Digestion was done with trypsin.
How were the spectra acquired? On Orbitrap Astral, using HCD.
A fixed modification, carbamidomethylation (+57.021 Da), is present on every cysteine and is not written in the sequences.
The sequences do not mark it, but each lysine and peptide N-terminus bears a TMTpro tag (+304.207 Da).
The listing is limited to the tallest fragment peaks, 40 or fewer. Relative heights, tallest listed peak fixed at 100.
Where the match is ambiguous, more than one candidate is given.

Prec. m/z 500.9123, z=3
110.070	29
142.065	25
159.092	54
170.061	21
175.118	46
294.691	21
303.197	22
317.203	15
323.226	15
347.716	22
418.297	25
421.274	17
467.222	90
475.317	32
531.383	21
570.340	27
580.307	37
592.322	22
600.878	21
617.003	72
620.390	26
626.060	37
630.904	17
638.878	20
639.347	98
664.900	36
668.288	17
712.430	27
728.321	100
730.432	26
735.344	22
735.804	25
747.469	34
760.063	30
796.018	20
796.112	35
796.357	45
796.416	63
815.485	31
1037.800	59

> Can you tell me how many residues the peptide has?
Residues: 9.

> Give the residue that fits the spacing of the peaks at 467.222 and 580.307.
The two peaks differ by 113.085; this matches leucine or isoleucine (L/I), residue mass 113.084.

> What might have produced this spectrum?
GEEDWLYER
Estimated probability: 0.98
Alternative assignments: none found

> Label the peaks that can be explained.
imm. W 159.092, y1 175.118, y3 467.222, y4 580.307, a3 592.322, b4 735.344

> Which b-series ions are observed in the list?
b4.